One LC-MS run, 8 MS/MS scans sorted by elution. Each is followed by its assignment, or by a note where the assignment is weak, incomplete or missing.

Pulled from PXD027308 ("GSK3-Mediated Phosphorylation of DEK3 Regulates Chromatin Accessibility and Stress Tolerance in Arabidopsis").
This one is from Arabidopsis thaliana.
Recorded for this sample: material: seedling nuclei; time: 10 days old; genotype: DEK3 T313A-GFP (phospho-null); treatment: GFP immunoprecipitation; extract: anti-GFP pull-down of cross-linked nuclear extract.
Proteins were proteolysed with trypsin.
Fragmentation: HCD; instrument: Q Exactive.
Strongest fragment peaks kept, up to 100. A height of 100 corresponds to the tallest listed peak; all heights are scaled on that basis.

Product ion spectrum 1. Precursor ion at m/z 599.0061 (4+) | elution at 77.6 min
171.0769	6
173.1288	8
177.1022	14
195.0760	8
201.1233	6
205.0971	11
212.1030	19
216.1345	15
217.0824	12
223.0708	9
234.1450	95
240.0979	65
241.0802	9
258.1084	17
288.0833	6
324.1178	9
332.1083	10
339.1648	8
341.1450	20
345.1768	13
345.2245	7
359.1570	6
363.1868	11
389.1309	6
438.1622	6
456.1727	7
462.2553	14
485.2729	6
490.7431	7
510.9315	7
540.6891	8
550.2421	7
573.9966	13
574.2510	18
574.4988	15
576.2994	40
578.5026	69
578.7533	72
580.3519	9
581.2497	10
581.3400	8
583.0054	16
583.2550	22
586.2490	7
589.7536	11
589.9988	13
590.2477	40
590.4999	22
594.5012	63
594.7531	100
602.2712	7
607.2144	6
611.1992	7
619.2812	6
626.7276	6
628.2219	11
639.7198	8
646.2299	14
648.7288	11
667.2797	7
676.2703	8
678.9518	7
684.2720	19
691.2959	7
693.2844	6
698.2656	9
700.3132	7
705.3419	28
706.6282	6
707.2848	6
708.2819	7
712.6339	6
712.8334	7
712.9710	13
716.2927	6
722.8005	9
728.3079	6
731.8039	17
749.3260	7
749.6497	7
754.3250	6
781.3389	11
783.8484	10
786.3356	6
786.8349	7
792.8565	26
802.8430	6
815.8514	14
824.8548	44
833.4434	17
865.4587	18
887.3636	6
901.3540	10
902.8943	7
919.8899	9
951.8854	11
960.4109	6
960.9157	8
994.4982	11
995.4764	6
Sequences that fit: {"EQTDDGVSVEDTVM[+15.9949]KENVESK plus a potassium ion in place of a proton (+37.956 Da), site not determined": "90%"}
Peak assignments: 173.1288 -> internal TV-CO, 201.1233 -> internal TV, 216.1345 -> y2-H2O, 217.0824 -> internal TD, 234.1450 -> y2, 240.0979 -> b2-H2O, 241.0802 -> b2-NH3, 258.1084 -> b2, 288.0833 -> internal DDG, 332.1083 -> internal TDD, 341.1450 -> b3-H2O, 345.1768 -> y3-H2O, 359.1570 -> b3, 363.1868 -> y3, 389.1309 -> internal TDDG, 456.1727 -> b4-H2O, 462.2553 -> y4, 490.7431 -> y8 2+, 550.2421 -> y14 3+, 576.2994 -> y5, 583.0054 -> parent-CH4SO 4+, 583.2550 -> y15 3+, 594.5012 -> parent-H2O 4+, 594.7531 -> parent-NH3 4+, 602.2712 -> y16 3+, 628.2219 -> b6-H2O, 646.2299 -> b6, 678.9518 -> y18 3+, 705.3419 -> y6, 712.6339 -> y19 3+, 712.9710 -> y19 3+ iso1, 722.8005 -> y12-H2O 2+, 731.8039 -> y12 2+, 781.3389 -> y13 2+, 792.8565 -> y14-CH4SO 2+, 815.8514 -> y14-H2O 2+, 824.8548 -> y14 2+, 833.4434 -> y7, 902.8943 -> y16 2+, 960.4109 -> y17 2+, 960.9157 -> y17 2+ iso1

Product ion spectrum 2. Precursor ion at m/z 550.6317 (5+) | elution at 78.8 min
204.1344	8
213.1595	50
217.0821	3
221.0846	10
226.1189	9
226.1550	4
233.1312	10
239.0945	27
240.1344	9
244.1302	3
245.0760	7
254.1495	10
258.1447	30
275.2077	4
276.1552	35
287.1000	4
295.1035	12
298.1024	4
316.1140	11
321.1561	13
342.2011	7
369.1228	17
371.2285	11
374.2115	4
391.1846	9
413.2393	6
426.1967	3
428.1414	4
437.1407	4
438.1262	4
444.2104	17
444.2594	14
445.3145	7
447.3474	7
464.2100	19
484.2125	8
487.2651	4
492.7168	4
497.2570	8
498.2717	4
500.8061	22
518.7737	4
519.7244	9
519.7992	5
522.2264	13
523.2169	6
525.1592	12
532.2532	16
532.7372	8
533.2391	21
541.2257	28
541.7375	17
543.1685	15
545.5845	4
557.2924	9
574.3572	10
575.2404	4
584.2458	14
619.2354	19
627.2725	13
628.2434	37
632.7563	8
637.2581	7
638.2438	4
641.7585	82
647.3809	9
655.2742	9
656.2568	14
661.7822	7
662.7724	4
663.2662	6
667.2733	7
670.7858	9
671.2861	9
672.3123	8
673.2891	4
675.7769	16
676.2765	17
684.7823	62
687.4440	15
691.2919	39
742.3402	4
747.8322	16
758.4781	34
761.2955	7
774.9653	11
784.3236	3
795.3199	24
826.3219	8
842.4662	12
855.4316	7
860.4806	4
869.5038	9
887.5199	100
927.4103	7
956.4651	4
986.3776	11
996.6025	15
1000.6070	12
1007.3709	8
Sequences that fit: {"DGNTGDIKEEGTLVDEDKGTDMDEK + a calcium ion in place of two protons (+37.947 Da) (site open)": "90%"}
Peak assignments: 258.1447 -> y2-H2O, 276.1552 -> y2, 287.1000 -> b3, 371.2285 -> internal GTLV, 391.1846 -> y3, 428.1414 -> b5-NH3, 519.7244 -> y9 2+, 522.2264 -> y4, 543.1685 -> b6-NH3, 575.2404 -> y10-H2O 2+, 584.2458 -> y10 2+, 619.2354 -> y5-H2O, 628.2434 -> b12 2+, 632.7563 -> y11-H2O 2+, 637.2581 -> y5, 641.7585 -> y11 2+, 655.2742 -> b7-H2O, 656.2568 -> b7-NH3, 671.2861 -> b19 3+, 673.2891 -> b7, 675.7769 -> b13-H2O 2+, 676.2765 -> b13-NH3 2+, 684.7823 -> b13 2+, 691.2919 -> y12 2+, 747.8322 -> y13 2+, 795.3199 -> y7

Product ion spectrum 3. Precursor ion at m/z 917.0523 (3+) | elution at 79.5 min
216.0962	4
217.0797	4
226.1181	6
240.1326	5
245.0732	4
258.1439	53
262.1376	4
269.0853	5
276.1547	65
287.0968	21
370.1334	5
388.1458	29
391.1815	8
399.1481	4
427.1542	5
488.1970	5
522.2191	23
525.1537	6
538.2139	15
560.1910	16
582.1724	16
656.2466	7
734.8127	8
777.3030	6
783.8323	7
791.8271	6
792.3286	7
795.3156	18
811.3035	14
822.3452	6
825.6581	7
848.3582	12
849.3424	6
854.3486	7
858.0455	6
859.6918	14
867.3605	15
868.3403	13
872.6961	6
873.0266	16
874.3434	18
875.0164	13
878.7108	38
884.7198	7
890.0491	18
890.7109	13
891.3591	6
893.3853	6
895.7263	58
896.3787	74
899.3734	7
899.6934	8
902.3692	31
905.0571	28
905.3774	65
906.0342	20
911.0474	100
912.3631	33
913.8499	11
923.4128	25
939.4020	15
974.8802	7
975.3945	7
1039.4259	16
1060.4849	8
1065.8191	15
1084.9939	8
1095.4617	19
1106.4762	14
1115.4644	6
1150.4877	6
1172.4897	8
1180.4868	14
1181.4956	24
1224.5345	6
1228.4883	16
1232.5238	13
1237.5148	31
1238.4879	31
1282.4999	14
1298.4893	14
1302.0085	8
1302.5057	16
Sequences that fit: {"DGNTGDIKEEGTLVDEDKGTDMDEK and a potassium ion in place of a proton (+37.956 Da), position not fixed by the fragments": "90%"}
Peak assignments: 258.1439 -> y2-H2O, 269.0853 -> b3-H2O, 276.1547 -> y2, 287.0968 -> b3, 370.1334 -> b4-H2O, 388.1458 -> b4, 391.1815 -> y3, 427.1542 -> b5-H2O, 488.1970 -> internal DEDK, 522.2191 -> y4, 560.1910 -> b6, 656.2466 -> b7-NH3, 777.3030 -> y7-H2O, 791.8271 -> b15 2+, 792.3286 -> b15 2+ iso1, 795.3156 -> y7, 859.6918 -> y23 3+, 911.0474 -> parent-H2O 3+, 913.8499 -> b17 2+, 923.4128 -> y8, 974.8802 -> y17 2+, 1095.4617 -> y19 2+, 1172.4897 -> y21-H2O 2+, 1181.4956 -> y21 2+, 1228.4883 -> b23-H2O 2+, 1237.5148 -> b23 2+, 1282.4999 -> y11, 1302.0085 -> b24 2+, 1302.5057 -> b24 2+ iso1

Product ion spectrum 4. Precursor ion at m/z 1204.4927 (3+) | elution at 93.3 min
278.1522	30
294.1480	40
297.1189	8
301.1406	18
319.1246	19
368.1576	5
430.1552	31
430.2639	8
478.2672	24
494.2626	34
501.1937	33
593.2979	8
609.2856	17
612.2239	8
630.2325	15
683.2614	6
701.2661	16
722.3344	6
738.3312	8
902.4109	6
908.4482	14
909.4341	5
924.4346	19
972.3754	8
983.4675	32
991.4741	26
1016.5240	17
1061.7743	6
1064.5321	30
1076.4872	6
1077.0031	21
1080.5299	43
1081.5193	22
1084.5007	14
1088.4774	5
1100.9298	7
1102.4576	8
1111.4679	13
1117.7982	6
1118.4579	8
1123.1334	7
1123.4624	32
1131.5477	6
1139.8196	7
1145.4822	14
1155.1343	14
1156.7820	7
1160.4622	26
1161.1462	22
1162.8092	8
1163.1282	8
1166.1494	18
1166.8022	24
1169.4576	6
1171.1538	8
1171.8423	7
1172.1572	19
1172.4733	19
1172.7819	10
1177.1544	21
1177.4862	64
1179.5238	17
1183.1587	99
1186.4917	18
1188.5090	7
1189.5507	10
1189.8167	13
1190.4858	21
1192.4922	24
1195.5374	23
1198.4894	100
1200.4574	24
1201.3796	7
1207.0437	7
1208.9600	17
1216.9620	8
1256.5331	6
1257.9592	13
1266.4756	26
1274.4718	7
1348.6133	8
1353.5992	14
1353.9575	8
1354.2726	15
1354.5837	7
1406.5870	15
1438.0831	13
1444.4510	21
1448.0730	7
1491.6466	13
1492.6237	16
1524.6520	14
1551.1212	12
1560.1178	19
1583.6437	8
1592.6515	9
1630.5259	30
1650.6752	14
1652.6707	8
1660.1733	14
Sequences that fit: {"DEGQAEATNMDEDADGKKEQTDDGVSVEDTVM[+15.9949]K with a potassium ion in place of a proton (+37.956 Da); the site is not settled": "40%"}
Peak assignments: 294.1480 -> y2, 430.1552 -> b4, 430.2639 -> y4-CH4SO, 494.2626 -> y4, 501.1937 -> b5, 609.2856 -> y5, 612.2239 -> b6-H2O, 630.2325 -> b6, 683.2614 -> b7-H2O, 701.2661 -> b7, 738.3312 -> y6, 924.4346 -> y8, 972.3754 -> b18 2+, 991.4741 -> y18 2+, 1016.5240 -> y10-CH4SO, 1080.5299 -> y10, 1084.5007 -> y20 2+, 1100.9298 -> b20 2+, 1123.1334 -> y31 3+, 1131.5477 -> y11-CH4SO, 1166.1494 -> y32 3+, 1183.1587 -> parent-CH4SO 3+, 1195.5374 -> y11, 1198.4894 -> parent-H2O 3+, 1200.4574 -> b22-NH3 2+, 1208.9600 -> b22 2+, 1257.9592 -> b23-NH3 2+, 1266.4756 -> b23 2+, 1444.4510 -> b13, 1630.5259 -> b15, 1650.6752 -> b31-H2O 2+

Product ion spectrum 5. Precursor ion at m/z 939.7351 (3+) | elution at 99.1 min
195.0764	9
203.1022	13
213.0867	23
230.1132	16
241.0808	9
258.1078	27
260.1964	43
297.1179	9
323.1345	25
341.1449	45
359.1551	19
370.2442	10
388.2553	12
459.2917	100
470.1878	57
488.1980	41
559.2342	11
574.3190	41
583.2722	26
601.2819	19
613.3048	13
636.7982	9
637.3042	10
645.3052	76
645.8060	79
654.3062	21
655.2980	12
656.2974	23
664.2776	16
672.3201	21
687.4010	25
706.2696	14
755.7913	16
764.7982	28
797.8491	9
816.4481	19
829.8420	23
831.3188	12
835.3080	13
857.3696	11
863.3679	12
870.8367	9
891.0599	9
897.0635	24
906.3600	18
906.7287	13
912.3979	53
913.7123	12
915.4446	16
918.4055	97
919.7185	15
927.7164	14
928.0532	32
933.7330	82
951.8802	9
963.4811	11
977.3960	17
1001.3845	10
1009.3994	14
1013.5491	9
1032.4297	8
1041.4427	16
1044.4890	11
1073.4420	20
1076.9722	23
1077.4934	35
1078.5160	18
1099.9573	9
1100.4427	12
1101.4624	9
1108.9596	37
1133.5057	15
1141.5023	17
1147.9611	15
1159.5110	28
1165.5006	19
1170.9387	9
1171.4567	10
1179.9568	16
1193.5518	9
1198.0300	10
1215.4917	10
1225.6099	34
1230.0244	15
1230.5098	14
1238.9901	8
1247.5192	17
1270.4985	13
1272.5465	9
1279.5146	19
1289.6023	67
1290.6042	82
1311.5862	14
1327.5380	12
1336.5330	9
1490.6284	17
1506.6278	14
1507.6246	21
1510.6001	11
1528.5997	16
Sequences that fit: {"ETQELAKDEDMAEPDNM[+15.9949]EIDAQIK and a potassium ion in place of a proton (+37.956 Da), position not fixed by the fragments": "90%"}
Peak assignments: 203.1022 -> a2, 213.0867 -> b2-H2O, 230.1132 -> internal TQ, 258.1078 -> internal QE, 260.1964 -> y2, 341.1449 -> b3-H2O, 359.1551 -> b3, 370.2442 -> y3-H2O, 388.2553 -> y3, 459.2917 -> y4, 470.1878 -> b4-H2O, 488.1980 -> b4, 574.3190 -> y5, 583.2722 -> b5-H2O, 601.2819 -> b5, 613.3048 -> y11-CH4SO 2+, 636.7982 -> y11-NH3 2+, 637.3042 -> y11-NH3 2+ iso1, 645.3052 -> y11 2+, 645.8060 -> y11 2+ iso1, 654.3062 -> b6-H2O, 655.2980 -> b6-NH3, 672.3201 -> b6, 687.4010 -> y6, 755.7913 -> b13-H2O 2+, 764.7982 -> b13 2+, 797.8491 -> y14-CH4SO 2+, 816.4481 -> y7, 829.8420 -> y14 2+, 870.8367 -> b15 2+, 915.4446 -> b8, 918.4055 -> parent-CH4SO 3+, 933.7330 -> parent-H2O 3+, 951.8802 -> y16 2+, 963.4811 -> y8, 977.3960 -> y17-CH4SO 2+, 1001.3845 -> b17 2+, 1009.3994 -> y17 2+, 1041.4427 -> y18-CH4SO 2+, 1044.4890 -> b9, 1073.4420 -> y18 2+, 1099.9573 -> y19-H2O 2+, 1100.4427 -> y19-NH3 2+, 1108.9596 -> y19 2+, 1133.5057 -> y20-CH4SO 2+, 1141.5023 -> b10-H2O, 1159.5110 -> b10, 1165.5006 -> y20 2+, 1170.9387 -> b20-H2O 2+, 1179.9568 -> b20 2+, 1198.0300 -> y21-CH4SO 2+, 1225.6099 -> y11-CH4SO, 1230.0244 -> y21 2+, 1270.4985 -> b22-H2O 2+, 1272.5465 -> b11-H2O, 1279.5146 -> b22 2+, 1289.6023 -> y11, 1290.6042 -> y11 iso1, 1327.5380 -> b23-NH3 2+, 1528.5997 -> b13

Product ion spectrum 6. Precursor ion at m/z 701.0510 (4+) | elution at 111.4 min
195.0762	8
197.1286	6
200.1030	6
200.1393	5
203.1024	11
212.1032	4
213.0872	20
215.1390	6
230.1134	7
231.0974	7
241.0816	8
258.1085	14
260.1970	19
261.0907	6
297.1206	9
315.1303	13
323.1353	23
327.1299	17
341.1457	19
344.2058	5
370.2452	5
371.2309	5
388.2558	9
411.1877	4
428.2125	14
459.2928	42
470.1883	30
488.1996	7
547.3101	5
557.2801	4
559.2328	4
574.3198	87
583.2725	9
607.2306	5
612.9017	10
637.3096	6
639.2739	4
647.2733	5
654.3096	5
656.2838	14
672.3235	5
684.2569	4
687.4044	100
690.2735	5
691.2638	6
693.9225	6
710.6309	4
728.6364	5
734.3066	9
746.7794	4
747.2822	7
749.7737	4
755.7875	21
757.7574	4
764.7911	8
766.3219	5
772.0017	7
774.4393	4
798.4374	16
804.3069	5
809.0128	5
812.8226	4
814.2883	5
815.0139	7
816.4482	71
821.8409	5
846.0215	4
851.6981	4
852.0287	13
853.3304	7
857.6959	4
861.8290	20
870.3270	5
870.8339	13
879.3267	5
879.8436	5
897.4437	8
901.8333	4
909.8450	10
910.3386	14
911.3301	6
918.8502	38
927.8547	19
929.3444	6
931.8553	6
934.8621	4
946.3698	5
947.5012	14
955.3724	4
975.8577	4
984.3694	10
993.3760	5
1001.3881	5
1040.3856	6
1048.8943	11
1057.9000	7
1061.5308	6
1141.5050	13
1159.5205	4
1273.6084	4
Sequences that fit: {"ETQELAKDEDMAEPDNMEIDAQIK plus a calcium ion in place of two protons (+37.947 Da), site not determined": "90%"}
Peak assignments: 200.1030 -> internal AQ, 200.1393 -> internal AK, 203.1024 -> a2, 212.1032 -> internal TQ-H2O, 213.0872 -> b2-H2O, 230.1134 -> internal TQ, 231.0974 -> b2, 258.1085 -> internal QE, 260.1970 -> y2, 261.0907 -> internal ME, 315.1303 -> internal DAQ, 327.1299 -> internal PDN, 341.1457 -> b3-H2O, 344.2058 -> y6 2+, 370.2452 -> y3-H2O, 371.2309 -> y3-NH3, 388.2558 -> y3, 428.2125 -> internal IDAQ, 459.2928 -> y4, 470.1883 -> b4-H2O, 488.1996 -> b4, 574.3198 -> y5, 583.2725 -> b5-H2O, 637.3096 -> y11 2+, 654.3096 -> b6-H2O, 672.3235 -> b6, 687.4044 -> y6, 710.6309 -> y18 3+, 734.3066 -> y19 3+, 755.7875 -> b13-H2O 2+, 764.7911 -> b13 2+, 772.0017 -> y20 3+, 798.4374 -> y7-H2O, 804.3069 -> b14-H2O 2+, 815.0139 -> y21 3+, 816.4482 -> y7, 821.8409 -> y14 2+, 857.6959 -> y22 3+, 861.8290 -> b15-H2O 2+, 870.8339 -> b15 2+, 918.8502 -> b16-H2O 2+, 927.8547 -> b16 2+, 984.3694 -> b17-H2O 2+, 993.3760 -> b17 2+, 1001.3881 -> y17 2+, 1048.8943 -> b18-H2O 2+, 1057.9000 -> b18 2+, 1061.5308 -> y9, 1141.5050 -> b10-H2O, 1159.5205 -> b10, 1273.6084 -> y11

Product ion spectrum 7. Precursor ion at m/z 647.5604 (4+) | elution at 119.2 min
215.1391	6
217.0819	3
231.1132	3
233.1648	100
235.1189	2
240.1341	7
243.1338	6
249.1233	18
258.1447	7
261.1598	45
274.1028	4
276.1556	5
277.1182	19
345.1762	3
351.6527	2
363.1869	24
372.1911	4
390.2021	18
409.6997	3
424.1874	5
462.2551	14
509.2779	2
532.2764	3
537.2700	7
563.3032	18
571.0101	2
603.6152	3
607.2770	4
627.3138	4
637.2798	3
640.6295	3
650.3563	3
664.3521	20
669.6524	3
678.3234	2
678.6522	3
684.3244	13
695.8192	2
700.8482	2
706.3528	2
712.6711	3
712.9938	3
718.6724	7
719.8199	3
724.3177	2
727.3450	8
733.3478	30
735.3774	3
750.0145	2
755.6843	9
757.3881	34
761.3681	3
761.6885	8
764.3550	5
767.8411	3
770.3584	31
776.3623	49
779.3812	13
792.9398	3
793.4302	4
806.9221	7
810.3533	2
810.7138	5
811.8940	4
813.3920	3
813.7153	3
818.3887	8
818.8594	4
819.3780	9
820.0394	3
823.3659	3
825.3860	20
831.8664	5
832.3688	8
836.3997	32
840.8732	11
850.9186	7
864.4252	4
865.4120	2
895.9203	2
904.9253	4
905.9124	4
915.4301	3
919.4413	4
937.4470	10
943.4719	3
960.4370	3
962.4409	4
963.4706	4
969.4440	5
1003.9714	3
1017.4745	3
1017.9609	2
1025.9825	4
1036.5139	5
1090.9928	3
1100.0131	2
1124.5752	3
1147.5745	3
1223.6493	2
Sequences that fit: {"LFEFLEKPHVTGDVTGDTTVSEK with a calcium ion in place of two protons (+37.947 Da); the site is not settled": "90%"}
Peak assignments: 215.1391 -> internal LE-CO, 217.0819 -> internal DT, 233.1648 -> a2, 235.1189 -> internal PH, 243.1338 -> internal LE, 249.1233 -> internal FE-CO, 258.1447 -> y2-H2O, 261.1598 -> b2, 274.1028 -> internal TGD, 276.1556 -> y2, 277.1182 -> internal FE, 345.1762 -> y3-H2O, 363.1869 -> y3, 372.1911 -> b3-H2O, 390.2021 -> b3, 409.6997 -> y8-H2O 2+, 424.1874 -> internal FEF, 462.2551 -> y4, 509.2779 -> a4, 537.2700 -> b4, 563.3032 -> y5, 650.3563 -> b5, 664.3521 -> y6, 684.3244 -> y19 3+, 733.3478 -> y20 3+, 761.3681 -> y7-H2O, 767.8411 -> b13-NH3 2+, 776.3623 -> b13 2+, 779.3812 -> y7, 818.3887 -> y8-H2O, 819.3780 -> y8-NH3, 825.3860 -> y22 3+, 831.8664 -> y16-H2O 2+, 832.3688 -> y16-H2O 2+ iso1, 836.3997 -> y8, 840.8732 -> y16 2+, 895.9203 -> b16-H2O 2+, 904.9253 -> b16 2+, 919.4413 -> y9-H2O, 937.4470 -> y9, 960.4370 -> y18-H2O 2+, 962.4409 -> b17 2+, 969.4440 -> y18 2+, 1003.9714 -> b18-H2O 2+, 1017.4745 -> y19-NH3 2+, 1025.9825 -> y19 2+, 1036.5139 -> y10, 1124.5752 -> b9-NH3, 1223.6493 -> b10-NH3

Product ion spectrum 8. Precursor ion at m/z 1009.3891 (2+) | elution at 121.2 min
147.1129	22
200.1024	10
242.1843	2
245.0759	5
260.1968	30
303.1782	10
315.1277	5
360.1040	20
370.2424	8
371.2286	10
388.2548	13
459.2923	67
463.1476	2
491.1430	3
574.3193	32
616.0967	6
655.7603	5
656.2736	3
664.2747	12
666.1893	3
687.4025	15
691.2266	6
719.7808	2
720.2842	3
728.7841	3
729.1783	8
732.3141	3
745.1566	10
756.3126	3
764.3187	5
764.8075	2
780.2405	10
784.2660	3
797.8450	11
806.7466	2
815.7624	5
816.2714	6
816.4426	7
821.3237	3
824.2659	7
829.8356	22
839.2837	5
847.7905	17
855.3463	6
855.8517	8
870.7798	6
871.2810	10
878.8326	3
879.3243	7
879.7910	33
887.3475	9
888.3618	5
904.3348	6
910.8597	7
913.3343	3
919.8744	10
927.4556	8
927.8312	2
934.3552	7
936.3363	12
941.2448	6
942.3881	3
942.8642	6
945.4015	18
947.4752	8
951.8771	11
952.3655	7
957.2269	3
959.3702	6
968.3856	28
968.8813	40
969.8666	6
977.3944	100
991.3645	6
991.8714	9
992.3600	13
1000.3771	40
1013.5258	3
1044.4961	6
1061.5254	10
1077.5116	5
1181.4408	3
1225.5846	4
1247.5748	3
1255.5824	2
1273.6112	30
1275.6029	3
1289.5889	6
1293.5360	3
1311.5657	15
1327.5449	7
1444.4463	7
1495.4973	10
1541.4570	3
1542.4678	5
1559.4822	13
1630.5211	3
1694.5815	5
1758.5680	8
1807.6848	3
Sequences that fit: {"DEDM[+15.9949]AEPDNMEIDAQIK with a calcium ion in place of two protons (+37.947 Da); the site is not settled": "85%"}
Peak assignments: 147.1129 -> y1, 200.1024 -> internal AQ, 242.1843 -> y2-H2O, 245.0759 -> b2, 260.1968 -> y2, 315.1277 -> internal DAQ, 360.1040 -> b3, 370.2424 -> y3-H2O, 371.2286 -> y3-NH3, 388.2548 -> y3, 459.2923 -> y4, 463.1476 -> internal EDM[+15.9949]A, 574.3193 -> y5, 687.4025 -> y6, 745.1566 -> b6, 756.3126 -> y13 2+, 816.4426 -> y7, 821.3237 -> y14-NH3 2+, 829.8356 -> y14 2+, 855.3463 -> y15-CH4SO 2+, 855.8517 -> y15-CH4SO 2+ iso1, 878.8326 -> y15-NH3 2+, 887.3475 -> y15 2+, 919.8744 -> y16-CH4SO 2+, 942.8642 -> y16-H2O 2+, 947.4752 -> y8, 951.8771 -> y16 2+, 957.2269 -> b8, 1000.3771 -> parent-H2O 2+, 1044.4961 -> y9-NH3, 1061.5254 -> y9, 1255.5824 -> y11-H2O, 1273.6112 -> y11, 1444.4463 -> b12, 1541.4570 -> b13-H2O, 1542.4678 -> b13-NH3, 1559.4822 -> b13, 1630.5211 -> b14, 1694.5815 -> b15-CH4SO, 1758.5680 -> b15